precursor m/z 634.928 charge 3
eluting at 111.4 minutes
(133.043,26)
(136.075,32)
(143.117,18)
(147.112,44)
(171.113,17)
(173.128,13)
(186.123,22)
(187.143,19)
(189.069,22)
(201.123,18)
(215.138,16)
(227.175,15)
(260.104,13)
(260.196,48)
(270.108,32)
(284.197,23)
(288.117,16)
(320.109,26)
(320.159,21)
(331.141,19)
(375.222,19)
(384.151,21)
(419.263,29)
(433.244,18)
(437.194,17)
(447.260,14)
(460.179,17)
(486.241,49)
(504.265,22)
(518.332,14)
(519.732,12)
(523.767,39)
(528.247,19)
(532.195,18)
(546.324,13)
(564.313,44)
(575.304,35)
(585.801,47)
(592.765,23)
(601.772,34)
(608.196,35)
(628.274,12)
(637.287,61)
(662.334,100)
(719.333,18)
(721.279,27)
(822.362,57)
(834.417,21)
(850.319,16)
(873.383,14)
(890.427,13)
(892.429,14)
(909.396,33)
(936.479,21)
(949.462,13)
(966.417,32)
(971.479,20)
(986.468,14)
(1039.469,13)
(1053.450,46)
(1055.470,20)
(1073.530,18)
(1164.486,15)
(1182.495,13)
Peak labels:
ion	m/z
y6	662.33
y7	822.36
y2	260.20
y10	1053.45
y1	147.11
b6	608.20
y5	575.30
y8	909.40
y9	966.42
int(SAE-H2O)	270.11
b7	721.28
imm C(cam)	133.04
b3	320.11
y4	504.27
b2	189.07
y3	375.22
int(C(cam)GL)	331.14
int(SAE)	288.12
b8	850.32
y11-H2O	1164.49
y11	1182.50
int(GMA)	260.10
ID: MGMAC(cam)GLESGSC(cam)SAEDLK (firm)
Modified residues: carbamidomethylation on C5 and carbamidomethylation on C12
Cleavages seen: 14 of 17
Species: Homo sapiens
Precursor neutral mass: 1901.762 Da

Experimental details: Source organism: Homo sapiens. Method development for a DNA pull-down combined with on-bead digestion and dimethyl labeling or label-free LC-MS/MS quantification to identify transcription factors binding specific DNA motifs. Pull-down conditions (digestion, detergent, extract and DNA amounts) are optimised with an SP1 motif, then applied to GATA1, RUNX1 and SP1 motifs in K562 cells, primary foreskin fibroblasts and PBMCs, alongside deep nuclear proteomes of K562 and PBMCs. Experimental condition: strain: K562; treatment: none (nuclear proteome); extract: nuclear extract, FASP digest; method: label-free, SAX fractionation; fraction: SAX pH 8. Protease: trypsin. Fragmentation method: HCD.